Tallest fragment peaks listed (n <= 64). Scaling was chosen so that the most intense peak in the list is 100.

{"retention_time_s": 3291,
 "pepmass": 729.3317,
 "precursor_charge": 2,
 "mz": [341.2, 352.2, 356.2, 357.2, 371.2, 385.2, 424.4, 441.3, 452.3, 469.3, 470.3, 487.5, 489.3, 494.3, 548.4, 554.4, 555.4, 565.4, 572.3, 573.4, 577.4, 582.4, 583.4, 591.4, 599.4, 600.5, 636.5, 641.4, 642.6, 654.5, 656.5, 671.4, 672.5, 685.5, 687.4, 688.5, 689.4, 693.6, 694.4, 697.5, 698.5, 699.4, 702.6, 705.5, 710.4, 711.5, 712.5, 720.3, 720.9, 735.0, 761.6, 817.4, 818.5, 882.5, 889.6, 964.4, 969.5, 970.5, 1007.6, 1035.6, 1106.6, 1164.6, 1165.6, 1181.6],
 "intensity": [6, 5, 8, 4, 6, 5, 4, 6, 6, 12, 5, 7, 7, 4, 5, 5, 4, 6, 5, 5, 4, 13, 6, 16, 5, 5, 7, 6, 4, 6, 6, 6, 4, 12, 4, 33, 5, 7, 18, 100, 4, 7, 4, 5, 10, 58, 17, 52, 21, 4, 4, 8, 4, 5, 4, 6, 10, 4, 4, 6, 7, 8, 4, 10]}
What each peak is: y4 494.3, y5 641.4, y6++ 385.2, y7 882.5, y8 969.5, y9 1106.6, b3 352.2, b4 489.3, b6 689.4, b7 817.4, b9 1035.6, b10 1164.6, b6-H2O 671.4, precursor-H2O++ 720.3, b7 iso1 818.5, y8 iso1 970.5, b10 iso1 1165.6
First choice: [+27.9949]-GHEHSIQFAEM[+15.9949]K
Estimated confidence: more likely than not
Observed mass: 1456.649 Da

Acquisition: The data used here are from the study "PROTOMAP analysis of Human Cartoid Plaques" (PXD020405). Species of origin: Homo sapiens. The study compares the proteome of ruptured (ulcerated) regions of human carotid atherosclerotic plaques with stable plaque tissue from the same specimens, using the PROTOMAP approach. Recorded for this sample: material: carotid atherosclerotic plaque tissue; clinical group: carotid atherosclerosis; method: SDS-PAGE in-gel tryptic digest, label-free LC-MS/MS; fraction: gel band 1. Digestion of the proteins employed trypsin. Fragmentation was done with CID. Fragment m/z values are accurate only to about 0.5.